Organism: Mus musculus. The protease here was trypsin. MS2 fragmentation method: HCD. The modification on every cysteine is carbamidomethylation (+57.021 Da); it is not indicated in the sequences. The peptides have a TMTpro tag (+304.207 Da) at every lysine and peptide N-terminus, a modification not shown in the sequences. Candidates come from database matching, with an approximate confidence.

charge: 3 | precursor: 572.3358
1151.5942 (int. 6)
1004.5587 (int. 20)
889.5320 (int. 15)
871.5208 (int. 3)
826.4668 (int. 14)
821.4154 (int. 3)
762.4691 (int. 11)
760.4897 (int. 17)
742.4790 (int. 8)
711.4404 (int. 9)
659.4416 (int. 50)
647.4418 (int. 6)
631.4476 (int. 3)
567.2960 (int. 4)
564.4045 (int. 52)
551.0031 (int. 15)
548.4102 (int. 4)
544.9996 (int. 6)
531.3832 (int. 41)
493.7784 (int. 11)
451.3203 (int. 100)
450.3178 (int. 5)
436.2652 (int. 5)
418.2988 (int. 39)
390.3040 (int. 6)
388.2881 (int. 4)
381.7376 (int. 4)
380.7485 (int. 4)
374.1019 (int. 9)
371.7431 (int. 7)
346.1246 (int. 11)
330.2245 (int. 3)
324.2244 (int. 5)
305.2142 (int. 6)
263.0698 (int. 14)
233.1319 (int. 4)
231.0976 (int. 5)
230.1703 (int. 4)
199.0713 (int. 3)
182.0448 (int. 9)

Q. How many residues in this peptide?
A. Peptide length = 9 residues.

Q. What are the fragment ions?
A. 231.0976 int TE | 263.0698 int DM[+15.9949] | 305.2142 tag ion | 346.1246 int TED | 390.3040 a1 | 418.2988 b1 | 451.3203 y1 | 531.3832 b2 | 551.0031 prec-CH4SO+++ | 564.4045 y2 | 631.4476 a3 | 647.4418 y3-CH4SO | 659.4416 b3 | 711.4404 y3 | 742.4790 b4-H2O | 760.4897 b4 | 762.4691 y4-CH4SO | 826.4668 y4 | 871.5208 b5-H2O | 889.5320 b5 | 1004.5587 b6 | 1151.5942 b7

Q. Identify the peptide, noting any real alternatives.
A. ILQTEDM[+15.9949]LK, probability 0.99

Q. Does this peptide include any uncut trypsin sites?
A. No site was missed.

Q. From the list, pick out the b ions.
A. b1, b2, b3, b4, b5, b6 and b7.

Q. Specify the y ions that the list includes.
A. y1, y2, y3 and y4.

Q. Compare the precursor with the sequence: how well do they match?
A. Calculation gives m/z 572.3350, hence an error of +1.4 ppm.